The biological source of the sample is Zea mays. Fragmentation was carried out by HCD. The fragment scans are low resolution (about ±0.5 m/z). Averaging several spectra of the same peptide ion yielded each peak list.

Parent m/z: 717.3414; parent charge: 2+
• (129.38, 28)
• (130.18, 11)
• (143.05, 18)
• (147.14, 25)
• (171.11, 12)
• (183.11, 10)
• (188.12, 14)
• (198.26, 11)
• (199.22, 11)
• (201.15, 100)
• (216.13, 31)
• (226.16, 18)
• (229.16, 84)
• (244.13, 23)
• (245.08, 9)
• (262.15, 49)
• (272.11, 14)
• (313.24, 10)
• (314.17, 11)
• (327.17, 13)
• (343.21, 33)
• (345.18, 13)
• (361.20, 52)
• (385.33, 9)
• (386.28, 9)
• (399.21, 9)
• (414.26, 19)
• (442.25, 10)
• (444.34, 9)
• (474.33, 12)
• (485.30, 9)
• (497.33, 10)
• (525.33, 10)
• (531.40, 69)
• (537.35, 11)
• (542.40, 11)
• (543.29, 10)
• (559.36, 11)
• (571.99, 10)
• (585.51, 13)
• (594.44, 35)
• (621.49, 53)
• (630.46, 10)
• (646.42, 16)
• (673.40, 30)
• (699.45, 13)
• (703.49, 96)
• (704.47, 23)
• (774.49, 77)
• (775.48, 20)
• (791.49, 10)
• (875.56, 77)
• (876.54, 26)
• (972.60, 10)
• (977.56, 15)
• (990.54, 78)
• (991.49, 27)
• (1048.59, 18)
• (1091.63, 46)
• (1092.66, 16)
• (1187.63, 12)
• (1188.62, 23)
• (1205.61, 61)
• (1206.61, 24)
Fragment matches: 147.14 [y1]; 262.15 [y2]; 361.20 [y3]; 474.33 [y4]; 531.40 [y5]; 646.42 [y6]; 703.49 [y7]; 774.49 [y8]; 875.56 [y9]; 990.54 [y10]; 1091.63 [y11]; 1205.61 [y12]; 229.16 [b2]; 343.21 [b3]; 444.34 [b4]; 559.36 [b5]; 244.13 [y2-H2O]; 1187.63 [y12-H2O]; 1188.62 [y12-NH3]; 201.15 [a2]; 704.47 [y7 isotope]; 775.48 [y8 isotope]; 876.54 [y9 isotope]; 991.49 [y10 isotope]; 1092.66 [y11 isotope]; 1206.61 [y12 isotope]
Peptide matches: {"VENTDTAGDGIVDK": "99%"}
Mods: none
Molecular formula: C58H96N16O26
Intensity explained: 66%
Order not shown by the fragments: V1-E2